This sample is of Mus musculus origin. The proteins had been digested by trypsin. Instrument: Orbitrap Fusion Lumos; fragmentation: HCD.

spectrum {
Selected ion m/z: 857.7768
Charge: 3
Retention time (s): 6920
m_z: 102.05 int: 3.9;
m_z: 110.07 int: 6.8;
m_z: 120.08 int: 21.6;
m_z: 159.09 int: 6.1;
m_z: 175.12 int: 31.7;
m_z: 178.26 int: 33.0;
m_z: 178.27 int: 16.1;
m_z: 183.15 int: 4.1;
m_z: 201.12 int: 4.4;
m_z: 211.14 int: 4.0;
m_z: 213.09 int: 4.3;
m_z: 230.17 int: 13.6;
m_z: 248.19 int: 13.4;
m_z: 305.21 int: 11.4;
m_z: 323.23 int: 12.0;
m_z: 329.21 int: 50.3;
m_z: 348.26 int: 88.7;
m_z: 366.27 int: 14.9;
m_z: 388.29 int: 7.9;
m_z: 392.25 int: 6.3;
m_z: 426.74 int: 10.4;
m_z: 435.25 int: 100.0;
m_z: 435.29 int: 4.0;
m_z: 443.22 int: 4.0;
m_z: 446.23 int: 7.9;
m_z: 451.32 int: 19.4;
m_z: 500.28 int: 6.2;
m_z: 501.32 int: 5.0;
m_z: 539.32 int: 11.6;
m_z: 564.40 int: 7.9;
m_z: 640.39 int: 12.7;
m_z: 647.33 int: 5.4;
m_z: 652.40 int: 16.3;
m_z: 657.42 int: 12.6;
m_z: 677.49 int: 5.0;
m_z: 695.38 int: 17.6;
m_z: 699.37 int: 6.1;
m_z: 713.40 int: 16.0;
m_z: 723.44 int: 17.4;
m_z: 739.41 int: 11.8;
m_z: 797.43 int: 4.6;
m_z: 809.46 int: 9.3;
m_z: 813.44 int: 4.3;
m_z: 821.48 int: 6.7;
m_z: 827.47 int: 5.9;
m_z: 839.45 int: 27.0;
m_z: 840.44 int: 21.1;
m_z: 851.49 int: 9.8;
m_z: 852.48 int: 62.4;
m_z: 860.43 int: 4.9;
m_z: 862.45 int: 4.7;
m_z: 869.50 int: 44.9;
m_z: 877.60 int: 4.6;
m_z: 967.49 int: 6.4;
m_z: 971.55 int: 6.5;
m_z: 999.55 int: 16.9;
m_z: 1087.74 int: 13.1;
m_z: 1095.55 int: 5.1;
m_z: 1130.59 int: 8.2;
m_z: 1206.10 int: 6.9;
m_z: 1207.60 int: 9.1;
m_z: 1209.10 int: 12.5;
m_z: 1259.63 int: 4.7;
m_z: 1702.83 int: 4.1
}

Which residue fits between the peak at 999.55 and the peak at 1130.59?
Gap 131.04: methionine (M), residue mass 131.04.

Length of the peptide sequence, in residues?
It has 19 residues.

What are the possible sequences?
[+304.2071]-SFIAEFMESLQDPDLNVRR (prob. 99%)

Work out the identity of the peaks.
immonium E at 102.05, immonium F at 120.08, y1 at 175.12, int. SL at 201.12, int. DP at 213.09, whole tag at 305.21, y5 2+ at 329.21, b1 at 392.25, y7-NH3 2+ at 426.74, y7 2+ at 435.25, b2 at 539.32, y5-NH3 at 640.39, b3 at 652.40, y5 at 657.42, int. PDLNVR at 695.38, b4 at 723.44, y7-H2O at 851.49, b5 at 852.48, y14 2+ at 860.43, y7 at 869.50, y8-NH3 at 967.49, a6 at 971.55, b6 at 999.55, y9-NH3 at 1095.55, b7 at 1130.59, b8 at 1259.63, b12 at 1702.83

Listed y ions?
y1, y5, y7 and y14.

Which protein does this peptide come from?
Cullin-associated NEDD8-dissociated protein 2 (Cand2, Q6ZQ73), residues 1010 to 1028.

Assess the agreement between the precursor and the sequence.
Compared with the calculated m/z (857.7781), the error amounts to -1.5 ppm.